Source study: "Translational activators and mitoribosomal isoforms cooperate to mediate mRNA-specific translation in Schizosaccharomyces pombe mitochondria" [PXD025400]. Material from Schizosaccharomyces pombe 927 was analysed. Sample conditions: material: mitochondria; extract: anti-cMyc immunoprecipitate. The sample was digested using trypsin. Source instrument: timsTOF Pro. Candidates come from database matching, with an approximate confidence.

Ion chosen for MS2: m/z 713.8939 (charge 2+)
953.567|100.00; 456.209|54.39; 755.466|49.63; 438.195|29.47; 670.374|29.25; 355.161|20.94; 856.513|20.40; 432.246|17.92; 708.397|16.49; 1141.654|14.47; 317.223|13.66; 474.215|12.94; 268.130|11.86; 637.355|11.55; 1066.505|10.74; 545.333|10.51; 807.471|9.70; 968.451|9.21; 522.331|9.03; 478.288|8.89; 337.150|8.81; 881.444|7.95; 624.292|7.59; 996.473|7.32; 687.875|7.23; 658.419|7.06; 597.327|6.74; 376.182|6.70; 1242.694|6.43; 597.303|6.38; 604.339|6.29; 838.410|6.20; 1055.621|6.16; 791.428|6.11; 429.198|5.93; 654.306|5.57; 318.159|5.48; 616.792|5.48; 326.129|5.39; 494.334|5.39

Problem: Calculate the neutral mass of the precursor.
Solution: 1425.773 Da, obtained as 2 × (m/z − 1.00728).

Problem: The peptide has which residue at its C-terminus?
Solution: The residue is lysine (K).

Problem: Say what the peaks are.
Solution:
317.223  y3
432.246  y4
545.333  y5
658.419  y6
755.466  y7
856.513  y8
953.567  y9
1141.654  y11
1242.694  y12
670.374  y13^2+
474.215  b5
268.130  b3-H2O
355.161  b4-H2O
456.209  b5-H2O
654.306  b7-H2O
522.331  PTPLI internal
637.355  PTPLID internal

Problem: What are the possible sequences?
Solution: SPTSTPTPLIDAVK [99%]

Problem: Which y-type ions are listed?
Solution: y3, y4, y5, y6, y7, y8, y9, y11, y12 and y13.